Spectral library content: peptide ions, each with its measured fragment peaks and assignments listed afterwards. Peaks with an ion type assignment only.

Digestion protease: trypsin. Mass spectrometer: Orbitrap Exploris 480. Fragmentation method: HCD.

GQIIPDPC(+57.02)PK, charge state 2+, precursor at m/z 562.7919
[129.102,67] y1-H2O
[147.113,35] y1
[169.060,19] b2-NH3
[186.087,100] b2
[244.165,41] y2
[299.171,68] b3
[501.247,79] y4
[713.325,78] y6
[826.409,25] y7
Posterior probability: 0.99

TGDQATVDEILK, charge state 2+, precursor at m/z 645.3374
[101.071,23] imm(Q)
[129.102,40] y1-H2O
[130.086,23] y1-NH3
[131.081,15] a2
[147.113,49] y1
[159.076,32] b2
[260.196,28] y2
[274.103,40] b3
[402.162,20] b4
[473.198,14] b5
[617.352,29] y5
[716.417,39] y6
[817.467,100] y7
[888.504,86] y8
[999.536,15] y9-NH3
[1016.559,20] y9
[1131.587,13] y10
Posterior probability: 0.90

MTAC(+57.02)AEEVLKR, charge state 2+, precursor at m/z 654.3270
[104.053,33] imm(M)
[133.043,11] imm(C(cam))
[175.119,38] y1
[205.101,42] a2
[215.085,32] b2-H2O
[232.075,15] internal AC(+57.02)
[233.095,41] b2
[286.122,42] b3-H2O
[303.215,12] y2
[304.131,12] b3
[416.298,18] y3
[429.198,13] internal AEEV
[502.762,28] y8++
[515.366,17] y4
[538.283,58] y9++
[588.808,36] y10++
[644.408,27] y5
[773.453,54] y6
[844.488,82] y7
[1004.520,76] y8
[1075.559,100] y9
[1176.602,25] y10
Posterior probability: 0.99

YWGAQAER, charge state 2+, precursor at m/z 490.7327
[101.071,11] imm(Q)
[102.055,8] imm(E)
[112.087,8] imm(R-NH3)
[136.076,78] imm(Y)
[159.092,10] imm(W)
[175.119,41] y1
[322.155,28] a2
[350.149,11] b2
[574.287,20] y5
[631.315,100] y6
[817.396,18] y7
Posterior probability: 0.98